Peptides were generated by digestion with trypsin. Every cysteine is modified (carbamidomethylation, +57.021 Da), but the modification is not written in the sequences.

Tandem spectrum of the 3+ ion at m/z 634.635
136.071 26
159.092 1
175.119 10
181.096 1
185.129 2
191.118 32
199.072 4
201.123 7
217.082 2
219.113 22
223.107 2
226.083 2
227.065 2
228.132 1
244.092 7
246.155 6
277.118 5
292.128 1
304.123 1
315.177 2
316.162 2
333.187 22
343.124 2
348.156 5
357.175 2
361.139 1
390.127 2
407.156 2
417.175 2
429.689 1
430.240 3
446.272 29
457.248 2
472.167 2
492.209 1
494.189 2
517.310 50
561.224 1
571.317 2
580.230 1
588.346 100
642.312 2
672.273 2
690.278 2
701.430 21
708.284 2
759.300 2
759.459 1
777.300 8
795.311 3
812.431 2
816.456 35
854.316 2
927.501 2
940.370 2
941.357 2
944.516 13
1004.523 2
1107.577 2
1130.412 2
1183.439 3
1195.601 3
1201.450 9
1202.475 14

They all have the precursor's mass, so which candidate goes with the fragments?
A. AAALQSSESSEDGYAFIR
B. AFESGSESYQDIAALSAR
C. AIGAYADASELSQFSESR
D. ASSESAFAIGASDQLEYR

Choice B (AFESGSESYQDIAALSAR). Tally of matched b and y ions: 1 for A, 15 for B, 2 for C and 1 for D.

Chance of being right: 99%
Peaks accounted for: 175.119: y1; 246.155: y2; 333.187: y3; 446.272: y4; 517.310: y5; 588.346: y6; 701.430: y7; 816.456: y8; 944.516: y9; 1107.577: y10; 219.113: b2; 348.156: b3; 492.209: b5; 708.284: b7; 795.311: b8; 315.177: y3-H2O; 316.162: y3-NH3; 571.317: y6-NH3; 417.175: b4-H2O; 561.224: b6-H2O; 690.278: b7-H2O; 777.300: b8-H2O; 940.370: b9-H2O; 191.118: a2; 185.129: IA internal; 199.072: ES-H2O internal; 201.123: LS internal; 217.082: ES internal; 244.092: QD internal; 277.118: FE internal; 292.128: YQ internal; 357.175: QDI internal; 407.156: YQD internal; 494.189: SYQD internal